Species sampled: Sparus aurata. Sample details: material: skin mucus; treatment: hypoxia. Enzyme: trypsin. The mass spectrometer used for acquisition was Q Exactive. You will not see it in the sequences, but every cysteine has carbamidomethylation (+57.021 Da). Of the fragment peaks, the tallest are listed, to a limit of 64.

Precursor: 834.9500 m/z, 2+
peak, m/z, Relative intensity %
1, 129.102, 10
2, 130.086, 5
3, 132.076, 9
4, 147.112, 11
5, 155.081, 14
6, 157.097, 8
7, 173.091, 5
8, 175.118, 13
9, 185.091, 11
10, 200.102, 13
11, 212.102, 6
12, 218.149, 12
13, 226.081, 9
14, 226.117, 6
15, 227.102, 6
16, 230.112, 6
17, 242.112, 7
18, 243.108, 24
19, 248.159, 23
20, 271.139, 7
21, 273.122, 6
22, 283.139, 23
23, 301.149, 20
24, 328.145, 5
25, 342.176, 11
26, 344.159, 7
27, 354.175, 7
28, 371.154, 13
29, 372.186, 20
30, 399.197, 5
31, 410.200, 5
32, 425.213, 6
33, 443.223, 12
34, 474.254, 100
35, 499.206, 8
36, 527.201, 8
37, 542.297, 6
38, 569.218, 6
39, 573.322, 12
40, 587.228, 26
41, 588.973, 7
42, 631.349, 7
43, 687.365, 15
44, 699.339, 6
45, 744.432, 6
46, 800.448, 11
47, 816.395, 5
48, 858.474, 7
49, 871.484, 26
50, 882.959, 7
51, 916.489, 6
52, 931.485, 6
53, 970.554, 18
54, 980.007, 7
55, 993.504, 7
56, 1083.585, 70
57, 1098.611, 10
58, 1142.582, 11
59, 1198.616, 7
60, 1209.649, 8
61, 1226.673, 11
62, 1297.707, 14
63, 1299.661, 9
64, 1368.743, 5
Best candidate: ATQAAQQVALNVPETK (0.99)
PTMs: none | Elemental formula: C71H121N21O25 | Error: +0.7 ppm | Backbone bonds with an ion: 13 of 15 | Species: Sparus aurata | Specificity: one end was not made by the enzyme
Peak assignments: 474.254 y4; 871.484 y8; 283.139 b3-H2O; 248.159 y2; 372.186 b4; 301.149 b3; 970.554 y9; 687.365 y6; 155.081 b2-H2O; 1297.707 y12; 200.102 internal QA; 573.322 y5; 443.223 b5; 800.448 y7; 1226.673 y11; 147.112 y1; 1098.611 y10; 129.102 y1-H2O; 1209.649 y11-NH3; 271.139 internal QAA; 354.175 b4-H2O; 230.112 internal TQ; 227.102 internal PE; 699.339 b7; 425.213 b5-H2O; 212.102 internal TQ-H2O; 1368.743 y13; 173.091 b2; 399.197 internal QAAQ; 130.086 y1-NH3